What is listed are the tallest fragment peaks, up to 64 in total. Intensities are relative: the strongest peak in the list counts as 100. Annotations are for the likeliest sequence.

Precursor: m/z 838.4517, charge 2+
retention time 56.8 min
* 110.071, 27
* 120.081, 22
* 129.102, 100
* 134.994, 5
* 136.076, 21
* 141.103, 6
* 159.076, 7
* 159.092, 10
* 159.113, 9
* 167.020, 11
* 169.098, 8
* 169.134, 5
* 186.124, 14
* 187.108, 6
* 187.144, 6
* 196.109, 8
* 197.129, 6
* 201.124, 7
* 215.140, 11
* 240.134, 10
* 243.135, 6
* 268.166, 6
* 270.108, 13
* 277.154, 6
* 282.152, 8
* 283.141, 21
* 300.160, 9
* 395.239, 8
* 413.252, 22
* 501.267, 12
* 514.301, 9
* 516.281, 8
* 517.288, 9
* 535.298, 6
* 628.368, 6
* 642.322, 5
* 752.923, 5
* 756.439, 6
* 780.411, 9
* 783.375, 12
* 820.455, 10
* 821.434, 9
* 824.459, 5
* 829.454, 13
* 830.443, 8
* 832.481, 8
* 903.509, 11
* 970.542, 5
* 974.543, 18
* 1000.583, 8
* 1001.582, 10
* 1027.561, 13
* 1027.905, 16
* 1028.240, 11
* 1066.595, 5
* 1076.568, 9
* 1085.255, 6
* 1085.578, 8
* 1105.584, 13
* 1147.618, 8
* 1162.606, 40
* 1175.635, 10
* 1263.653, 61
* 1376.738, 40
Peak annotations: 501.27 -> y(5)+, 756.44 -> y(7)+ +RV, 903.51 -> y(8)+ +F, 974.54 -> y(9)+ +A, 1105.58 -> y(10)+ +M, 1162.61 -> y(11)+ +G, 1263.65 -> y(12)+ +T, 1376.74 -> y(13)+ +L, 752.92 -> y(14)++ +K, 413.25 -> b(4)+, 514.30 -> b(5)+ +T, 1076.57 -> b(10)+, 1175.64 -> b(11)+ +V, 283.14 -> b(3)-NH3+, 395.24 -> b(4)-H2O+, 829.45 -> precursor-H2O++, 120.08 -> imm. F
Match: NGKLTGMAFRVPTANV
Estimated confidence: near certain
Elemental formula: C73H122N22O21S
Error: +0.8 ppm
Bond coverage: 10 of 15
Source protein: Glyceraldehyde-3-phosphate dehydrogenase (GAPDH, P04406)
Taxon: Homo sapiens
Precursor neutral mass: 1674.889 Da

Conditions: The study's record names Escherichia coli and Homo sapiens. Protease treatment was omitted before the peptides were measured. Data were collected with HCD fragmentation on Orbitrap Exploris 480.